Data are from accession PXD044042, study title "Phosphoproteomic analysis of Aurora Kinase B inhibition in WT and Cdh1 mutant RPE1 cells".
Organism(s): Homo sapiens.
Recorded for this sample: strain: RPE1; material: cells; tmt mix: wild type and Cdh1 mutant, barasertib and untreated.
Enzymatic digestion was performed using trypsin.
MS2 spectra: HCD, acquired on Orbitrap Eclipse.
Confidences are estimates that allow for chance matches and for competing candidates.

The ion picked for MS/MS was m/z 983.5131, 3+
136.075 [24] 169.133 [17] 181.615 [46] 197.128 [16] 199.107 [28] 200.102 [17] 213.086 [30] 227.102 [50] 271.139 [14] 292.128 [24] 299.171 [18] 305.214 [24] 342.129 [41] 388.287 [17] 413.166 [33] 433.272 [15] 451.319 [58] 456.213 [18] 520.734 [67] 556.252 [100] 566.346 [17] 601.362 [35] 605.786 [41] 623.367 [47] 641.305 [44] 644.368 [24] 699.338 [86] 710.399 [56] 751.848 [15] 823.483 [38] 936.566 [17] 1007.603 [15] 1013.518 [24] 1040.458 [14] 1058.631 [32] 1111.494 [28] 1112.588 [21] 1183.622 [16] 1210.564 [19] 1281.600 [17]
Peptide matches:
1. (+304.21)-S(+79.97)INPDEAVAYGAAVQAAILSGDK(+304.21) (0.99)
Elemental formula: C114[13C]14H209N28[15N]4O44P
Cleavages seen: 12 of 22
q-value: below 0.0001
Measured neutral mass: 2947.517 Da
Order taken from the database: S1-N3, P4-E6, Y10-A16
Matched peaks: y1 = 451.319; y2 = 566.346; y3 = 623.367; y4 = 710.399; y5 = 823.483; y6 = 936.566; y7 = 1007.603; b3 = 699.338; b6 = 1040.458; b7 = 1111.494; b8 = 1210.564; b9 = 1281.600; b3-98 = 601.362; b7-98 = 1013.518; b8-98 = 1112.588; b9-98 = 1183.622; int QA = 200.102; int PD = 213.086; int QAA = 271.139; int AYG = 292.128; int AVQ = 299.171; int PDE = 342.129; int PDEA = 413.166; immonium Y = 136.075; whole tag = 305.214